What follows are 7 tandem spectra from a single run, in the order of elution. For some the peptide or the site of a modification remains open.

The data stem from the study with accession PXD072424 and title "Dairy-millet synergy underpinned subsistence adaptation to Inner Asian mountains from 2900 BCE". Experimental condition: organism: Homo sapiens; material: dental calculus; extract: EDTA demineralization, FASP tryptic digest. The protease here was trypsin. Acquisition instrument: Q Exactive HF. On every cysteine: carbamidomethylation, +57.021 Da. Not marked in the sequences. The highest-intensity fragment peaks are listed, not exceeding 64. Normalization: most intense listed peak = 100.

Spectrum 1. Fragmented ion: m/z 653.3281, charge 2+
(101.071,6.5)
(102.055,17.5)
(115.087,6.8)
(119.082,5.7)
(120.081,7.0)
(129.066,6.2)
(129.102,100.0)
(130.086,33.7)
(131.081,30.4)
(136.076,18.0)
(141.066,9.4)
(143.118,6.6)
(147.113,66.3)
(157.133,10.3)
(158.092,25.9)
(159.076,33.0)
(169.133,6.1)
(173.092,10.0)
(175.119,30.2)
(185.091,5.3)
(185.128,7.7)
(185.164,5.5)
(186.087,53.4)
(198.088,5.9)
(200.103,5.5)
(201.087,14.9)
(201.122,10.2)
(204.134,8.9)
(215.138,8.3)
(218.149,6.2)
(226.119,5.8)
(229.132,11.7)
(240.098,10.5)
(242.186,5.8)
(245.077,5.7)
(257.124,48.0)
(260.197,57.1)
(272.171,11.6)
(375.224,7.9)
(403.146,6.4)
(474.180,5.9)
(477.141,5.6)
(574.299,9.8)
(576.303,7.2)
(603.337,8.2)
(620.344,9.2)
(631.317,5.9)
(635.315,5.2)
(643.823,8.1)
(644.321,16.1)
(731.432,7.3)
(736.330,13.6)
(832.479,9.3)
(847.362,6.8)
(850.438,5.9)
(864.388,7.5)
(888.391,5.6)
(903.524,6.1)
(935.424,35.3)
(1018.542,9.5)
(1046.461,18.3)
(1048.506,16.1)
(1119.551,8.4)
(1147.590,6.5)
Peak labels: 129.102 (y1-H2O), 147.113 (y1), 260.197 (y2), 130.086 (y1-NH3), 159.076 (b2), 131.081 (a2), 1046.461 (b10), 102.055 (immonium E), 644.321 (parent-H2O^2), 574.299 (y10^2), 1018.542 (y9), 141.066 (b2-H2O), 832.479 (y7), 603.337 (y5), 375.224 (y3), 731.432 (y6), 1147.590 (y10), 403.146 (b4), 903.524 (y8), 474.180 (b5), 242.186 (y2-H2O)
Peptide candidates:
* SAEN[Deamidated]ATKVEN[Deamidated]IK	high, 99%
Bonds covered: 9 of 11

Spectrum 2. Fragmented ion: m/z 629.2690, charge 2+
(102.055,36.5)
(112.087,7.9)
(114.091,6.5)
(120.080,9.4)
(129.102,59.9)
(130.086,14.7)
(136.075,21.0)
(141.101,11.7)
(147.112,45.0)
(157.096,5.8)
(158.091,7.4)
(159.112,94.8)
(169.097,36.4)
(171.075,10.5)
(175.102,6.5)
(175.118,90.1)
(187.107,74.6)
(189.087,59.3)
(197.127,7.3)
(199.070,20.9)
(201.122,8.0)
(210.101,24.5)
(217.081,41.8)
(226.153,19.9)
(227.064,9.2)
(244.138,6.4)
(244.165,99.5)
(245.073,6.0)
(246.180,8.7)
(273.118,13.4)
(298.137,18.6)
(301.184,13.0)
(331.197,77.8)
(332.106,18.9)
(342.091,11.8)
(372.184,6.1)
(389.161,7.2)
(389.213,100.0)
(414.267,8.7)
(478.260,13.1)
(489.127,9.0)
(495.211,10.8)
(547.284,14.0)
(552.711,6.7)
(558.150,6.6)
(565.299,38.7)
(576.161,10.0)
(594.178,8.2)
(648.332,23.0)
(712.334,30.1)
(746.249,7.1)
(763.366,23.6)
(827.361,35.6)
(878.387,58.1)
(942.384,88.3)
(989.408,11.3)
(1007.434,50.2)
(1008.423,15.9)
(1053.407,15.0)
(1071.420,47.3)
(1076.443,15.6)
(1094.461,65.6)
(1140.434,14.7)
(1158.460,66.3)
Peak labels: 244.165 (y2), 159.112 (a2), 942.384 (y8), 331.197 (y3), 187.107 (b2), 1158.460 (y10), 1094.461 (y10-CH4SO), 129.102 (y1-H2O), 189.087 (int. SE-CO), 878.387 (y8-CH4SO), 1007.434 (y9-CH4SO), 1071.420 (y9), 147.112 (y1), 217.081 (int. SE), 565.299 (y5), 102.055 (immonium E), 169.097 (b2-H2O), 827.361 (y7), 712.334 (y6), 648.332 (y6-CH4SO), 199.070 (int. SE-H2O), 226.153 (y2-H2O), 332.106 (int. SEN[Deamidated]), 298.137 (b3-H2O), 1053.407 (y9-H2O), 130.086 (y1-NH3), 547.284 (y5-H2O), 478.260 (y4), 120.080 (immonium F)
Peptide candidates:
* VSEN[Deamidated]DM[Oxidation]SFSPK	high, 99%
Bonds covered: 10 of 10

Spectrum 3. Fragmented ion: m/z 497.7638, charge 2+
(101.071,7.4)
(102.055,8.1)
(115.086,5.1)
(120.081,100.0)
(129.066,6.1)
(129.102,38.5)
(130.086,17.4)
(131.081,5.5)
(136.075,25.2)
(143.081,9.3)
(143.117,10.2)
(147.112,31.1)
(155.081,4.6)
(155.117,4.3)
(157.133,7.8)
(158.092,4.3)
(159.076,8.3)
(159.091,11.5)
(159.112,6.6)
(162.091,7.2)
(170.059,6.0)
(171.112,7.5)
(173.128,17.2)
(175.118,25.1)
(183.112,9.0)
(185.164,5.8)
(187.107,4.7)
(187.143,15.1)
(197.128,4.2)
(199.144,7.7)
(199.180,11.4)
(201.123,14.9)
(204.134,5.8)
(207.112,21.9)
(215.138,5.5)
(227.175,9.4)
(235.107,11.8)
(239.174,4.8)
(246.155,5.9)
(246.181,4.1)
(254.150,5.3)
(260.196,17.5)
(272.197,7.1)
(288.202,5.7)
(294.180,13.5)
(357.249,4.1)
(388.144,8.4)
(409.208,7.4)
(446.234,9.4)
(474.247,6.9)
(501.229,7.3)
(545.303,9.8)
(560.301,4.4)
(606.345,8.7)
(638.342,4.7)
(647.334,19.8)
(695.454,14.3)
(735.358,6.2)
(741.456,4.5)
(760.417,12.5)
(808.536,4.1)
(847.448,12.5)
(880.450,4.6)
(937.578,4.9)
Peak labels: 120.081 (immonium F), 129.102 (y1-H2O), 147.112 (y1), 207.112 (a2), 647.334 (y6), 260.196 (y2), 130.086 (y1-NH3), 847.448 (y8), 760.417 (y7), 235.107 (b2), 388.144 (int. SNAN[Deamidated]), 560.301 (y5)
Peptide candidates:
* FSISNAN[Deamidated]IK	low, 60%
* FSISN[Deamidated]ANIK	very low, 35%

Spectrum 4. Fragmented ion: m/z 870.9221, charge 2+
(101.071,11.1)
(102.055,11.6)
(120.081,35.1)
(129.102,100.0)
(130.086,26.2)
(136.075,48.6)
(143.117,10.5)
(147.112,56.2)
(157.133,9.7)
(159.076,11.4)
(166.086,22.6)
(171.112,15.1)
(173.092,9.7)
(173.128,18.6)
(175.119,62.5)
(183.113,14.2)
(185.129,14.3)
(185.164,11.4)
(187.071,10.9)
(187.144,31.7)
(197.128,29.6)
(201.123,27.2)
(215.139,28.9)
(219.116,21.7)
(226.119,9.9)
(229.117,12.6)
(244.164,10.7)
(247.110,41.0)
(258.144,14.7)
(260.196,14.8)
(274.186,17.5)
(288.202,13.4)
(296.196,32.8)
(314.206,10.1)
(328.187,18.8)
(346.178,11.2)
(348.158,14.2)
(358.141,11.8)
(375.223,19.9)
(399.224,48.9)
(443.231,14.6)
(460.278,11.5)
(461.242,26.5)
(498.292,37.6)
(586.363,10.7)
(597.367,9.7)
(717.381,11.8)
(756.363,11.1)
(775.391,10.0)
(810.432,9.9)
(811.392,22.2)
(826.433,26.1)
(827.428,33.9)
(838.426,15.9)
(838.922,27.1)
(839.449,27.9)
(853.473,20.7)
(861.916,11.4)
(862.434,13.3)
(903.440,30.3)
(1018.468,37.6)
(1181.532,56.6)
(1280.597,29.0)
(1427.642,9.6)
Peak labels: 129.102 (y1-H2O), 1181.532 (y10), 147.112 (y1), 136.075 (immonium Y), 1018.468 (y9), 296.196 (b3-H2O), 187.144 (a2), 903.440 (y8), 197.128 (b2-H2O), 1280.597 (y11), 215.139 (b2), 838.922 (parent-CH4SO^2), 461.242 (b4), 130.086 (y1-NH3), 260.196 (y2), 443.231 (b4-H2O), 348.158 (int. TVM[Oxidation]), 717.381 (y6), 102.055 (immonium E), 460.278 (y4), 861.916 (parent-H2O^2), 346.178 (int. VM[Oxidation]V), 101.071 (immonium Q), 314.206 (b3), 1427.642 (y12)
Peptide candidates:
* LTVM[Oxidation]VYN[Deamidated]GEQQ[Deamidated]EAIK	low, 50%
* LTVM[Oxidation]VYN[Deamidated]GEQ[Deamidated]QEAIK	low, 50%

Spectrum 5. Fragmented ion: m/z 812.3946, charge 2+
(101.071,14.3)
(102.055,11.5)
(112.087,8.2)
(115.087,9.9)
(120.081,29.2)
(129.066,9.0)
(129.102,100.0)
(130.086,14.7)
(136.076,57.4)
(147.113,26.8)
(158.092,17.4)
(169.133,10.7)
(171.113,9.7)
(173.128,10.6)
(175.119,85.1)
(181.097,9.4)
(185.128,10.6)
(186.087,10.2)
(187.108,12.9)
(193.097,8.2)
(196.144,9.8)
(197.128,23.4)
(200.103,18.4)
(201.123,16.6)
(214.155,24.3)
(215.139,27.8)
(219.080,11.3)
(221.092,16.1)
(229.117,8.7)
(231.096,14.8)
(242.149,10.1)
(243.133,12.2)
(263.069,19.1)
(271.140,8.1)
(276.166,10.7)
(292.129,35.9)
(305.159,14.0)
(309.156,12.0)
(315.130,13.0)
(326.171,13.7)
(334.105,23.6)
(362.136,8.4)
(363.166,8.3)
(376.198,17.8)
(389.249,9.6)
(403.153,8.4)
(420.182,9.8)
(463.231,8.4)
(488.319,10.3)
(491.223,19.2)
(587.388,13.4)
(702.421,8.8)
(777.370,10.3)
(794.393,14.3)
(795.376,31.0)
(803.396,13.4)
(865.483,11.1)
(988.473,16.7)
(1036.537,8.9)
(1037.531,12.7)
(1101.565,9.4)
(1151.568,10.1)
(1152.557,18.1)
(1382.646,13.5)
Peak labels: 175.119 (y1), 136.076 (immonium Y), 214.155 (a2), 1152.557 (y10), 158.092 (y1-NH3), 101.071 (a1), 326.171 (b3-NH3), 1382.646 (y12), 587.388 (y5), 803.396 (parent-H2O^2), 1037.531 (y9), 102.055 (immonium E), 865.483 (y7), 276.166 (y2), 488.319 (y4), 242.149 (b2), 389.249 (y3), 702.421 (y6), 112.087 (immonium R-NH3)
Peptide candidates:
* QITEN[Deamidated]GN[Deamidated]YDVVITR	high, 98%
Bonds covered: 10 of 13

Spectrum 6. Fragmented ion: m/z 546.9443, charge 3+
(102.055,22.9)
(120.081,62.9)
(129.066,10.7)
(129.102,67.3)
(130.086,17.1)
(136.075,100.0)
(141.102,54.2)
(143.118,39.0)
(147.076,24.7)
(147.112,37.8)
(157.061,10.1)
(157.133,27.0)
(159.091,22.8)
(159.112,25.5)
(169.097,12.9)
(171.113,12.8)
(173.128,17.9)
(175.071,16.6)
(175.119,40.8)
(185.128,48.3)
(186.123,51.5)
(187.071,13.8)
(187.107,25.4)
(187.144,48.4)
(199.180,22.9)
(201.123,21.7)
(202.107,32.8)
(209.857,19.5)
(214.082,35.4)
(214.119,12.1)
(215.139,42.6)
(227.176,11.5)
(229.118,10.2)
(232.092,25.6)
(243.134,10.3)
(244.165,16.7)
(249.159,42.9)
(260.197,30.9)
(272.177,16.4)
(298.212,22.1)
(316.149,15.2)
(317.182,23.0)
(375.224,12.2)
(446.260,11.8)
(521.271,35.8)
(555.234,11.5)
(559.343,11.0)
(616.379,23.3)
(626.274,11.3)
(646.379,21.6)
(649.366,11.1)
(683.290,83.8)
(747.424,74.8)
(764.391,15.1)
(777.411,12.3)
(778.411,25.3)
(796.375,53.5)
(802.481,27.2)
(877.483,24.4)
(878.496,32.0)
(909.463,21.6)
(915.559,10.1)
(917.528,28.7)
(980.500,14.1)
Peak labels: 136.075 (immonium Y), 129.102 (y1-H2O), 147.112 (y1), 521.271 (y5), 147.076 (y2-NH3^2), 102.055 (immonium E), 159.091 (immonium W), 130.086 (y1-NH3), 272.177 (a2), 764.391 (y7), 649.366 (y6)
Peptide candidates:
* IWSVELM[Oxidation]N[Deamidated]KPGGYK	medium, 75%

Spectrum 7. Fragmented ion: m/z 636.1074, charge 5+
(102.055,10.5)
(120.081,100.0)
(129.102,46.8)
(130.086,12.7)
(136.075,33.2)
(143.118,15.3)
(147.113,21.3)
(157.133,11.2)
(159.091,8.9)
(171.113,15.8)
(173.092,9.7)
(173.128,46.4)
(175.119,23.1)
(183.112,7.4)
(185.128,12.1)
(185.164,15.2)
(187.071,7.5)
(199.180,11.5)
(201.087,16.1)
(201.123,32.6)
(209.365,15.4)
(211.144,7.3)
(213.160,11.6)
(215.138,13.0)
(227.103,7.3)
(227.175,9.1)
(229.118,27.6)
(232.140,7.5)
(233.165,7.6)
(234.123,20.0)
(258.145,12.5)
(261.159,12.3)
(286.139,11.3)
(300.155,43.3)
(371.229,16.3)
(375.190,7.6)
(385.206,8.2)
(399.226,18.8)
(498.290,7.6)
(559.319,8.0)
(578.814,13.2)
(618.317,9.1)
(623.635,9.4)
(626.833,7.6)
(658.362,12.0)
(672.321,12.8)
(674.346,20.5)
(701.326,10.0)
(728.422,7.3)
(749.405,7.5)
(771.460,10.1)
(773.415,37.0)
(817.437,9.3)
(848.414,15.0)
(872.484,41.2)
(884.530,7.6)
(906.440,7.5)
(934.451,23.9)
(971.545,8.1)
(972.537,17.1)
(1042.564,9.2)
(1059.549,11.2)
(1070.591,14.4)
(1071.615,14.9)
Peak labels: 120.081 (immonium F), 129.102 (y1-H2O), 136.075 (immonium Y), 934.451 (y16^2), 147.113 (y1), 848.414 (y14^2), 672.321 (y17^3), 130.086 (y1-NH3), 258.145 (y2-H2O), 102.055 (immonium E), 701.326 (b6)
Peptide candidates:
* LYHSEAFTVNFGDTEEAKKQIN[Deamidated]DYVEK	very low, 30%
* LYHSEAFTVNFGDTEEAKKQ[Deamidated]INDYVEK	very low, 25%